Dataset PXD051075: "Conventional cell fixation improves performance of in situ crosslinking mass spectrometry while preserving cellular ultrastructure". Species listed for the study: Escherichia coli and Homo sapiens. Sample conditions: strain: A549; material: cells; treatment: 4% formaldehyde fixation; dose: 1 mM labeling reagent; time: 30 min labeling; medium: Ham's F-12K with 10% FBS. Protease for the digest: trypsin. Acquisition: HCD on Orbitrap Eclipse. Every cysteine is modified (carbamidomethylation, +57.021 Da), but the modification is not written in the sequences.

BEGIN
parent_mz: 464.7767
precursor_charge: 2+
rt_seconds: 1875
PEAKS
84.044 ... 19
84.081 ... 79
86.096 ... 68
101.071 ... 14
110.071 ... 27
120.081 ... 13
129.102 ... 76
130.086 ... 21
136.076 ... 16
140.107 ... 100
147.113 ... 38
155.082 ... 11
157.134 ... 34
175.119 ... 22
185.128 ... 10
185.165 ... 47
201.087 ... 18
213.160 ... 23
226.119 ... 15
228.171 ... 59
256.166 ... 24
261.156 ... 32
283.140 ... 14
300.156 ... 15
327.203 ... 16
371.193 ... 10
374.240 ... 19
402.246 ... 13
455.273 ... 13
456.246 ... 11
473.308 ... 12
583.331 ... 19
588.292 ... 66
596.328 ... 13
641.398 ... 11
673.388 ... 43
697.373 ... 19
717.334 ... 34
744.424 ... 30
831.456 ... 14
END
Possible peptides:
1. K(prop)AAEVLNK (confidence 0.80)
2. (prop)-KAAEVLNK (confidence 0.10)
Source protein: Heterogeneous nuclear ribonucleoprotein M (HNRNPM, P52272); Residues: 127-134; Species: Homo sapiens
Assigned peaks for the first candidate: 84.04 -> imm. E-H2O; 84.08 -> imm. K-NH3; 86.10 -> imm. L/I; 129.10 -> y(1)-H2O; 130.09 -> y(1)-NH3; 147.11 -> y(1); 157.13 -> a(1); 228.17 -> a(2); 256.17 -> b(2); 261.16 -> y(2); 300.16 -> int AEV; 327.20 -> b(3); 371.19 -> int AAEV; 374.24 -> y(3); 456.25 -> b(4); 473.31 -> y(4); 673.39 -> y(6); 744.42 -> y(7)